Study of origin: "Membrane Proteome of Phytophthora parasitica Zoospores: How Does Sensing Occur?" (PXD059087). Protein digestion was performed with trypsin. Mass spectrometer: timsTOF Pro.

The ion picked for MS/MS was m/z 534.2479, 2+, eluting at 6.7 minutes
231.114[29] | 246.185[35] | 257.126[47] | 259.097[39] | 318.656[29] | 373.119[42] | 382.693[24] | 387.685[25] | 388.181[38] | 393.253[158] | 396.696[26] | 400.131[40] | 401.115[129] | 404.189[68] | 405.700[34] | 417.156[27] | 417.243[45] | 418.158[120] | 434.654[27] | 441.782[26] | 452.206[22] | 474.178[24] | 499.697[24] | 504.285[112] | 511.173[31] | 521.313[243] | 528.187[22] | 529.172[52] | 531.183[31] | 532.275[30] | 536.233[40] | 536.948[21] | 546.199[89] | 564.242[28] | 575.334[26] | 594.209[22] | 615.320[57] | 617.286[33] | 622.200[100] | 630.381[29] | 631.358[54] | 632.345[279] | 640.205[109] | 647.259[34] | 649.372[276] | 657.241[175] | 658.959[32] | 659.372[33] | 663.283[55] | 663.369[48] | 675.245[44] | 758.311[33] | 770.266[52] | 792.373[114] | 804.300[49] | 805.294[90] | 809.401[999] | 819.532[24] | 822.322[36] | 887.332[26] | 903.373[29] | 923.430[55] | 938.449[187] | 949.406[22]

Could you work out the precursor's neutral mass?
By the relation M = (m/z − 1.00728) × 2, M is 1066.481 Da.

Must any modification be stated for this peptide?
Yes, it has carbamidomethylation on C3.

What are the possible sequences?
EEC[+57.0215]QQFVK
Est. probability: 0.99

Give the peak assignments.
y6 809.401
y5-NH3 632.345
y5 649.372
y4 521.313
y7 938.449
b5-H2O 657.241
y3 393.253
b3-H2O 401.115
y6-NH3 792.373
y4-NH3 504.285
b6-NH3 805.294
int. EC[+57.0215]QQ 546.199
b4-H2O 529.172
b6-H2O 804.300
int. QQ 257.126
b5 675.245
b2 259.097
b6 822.322
y2 246.185
b7-H2O 903.373
int. C[+57.0215]QQ 417.156
y6-NH3++ 396.696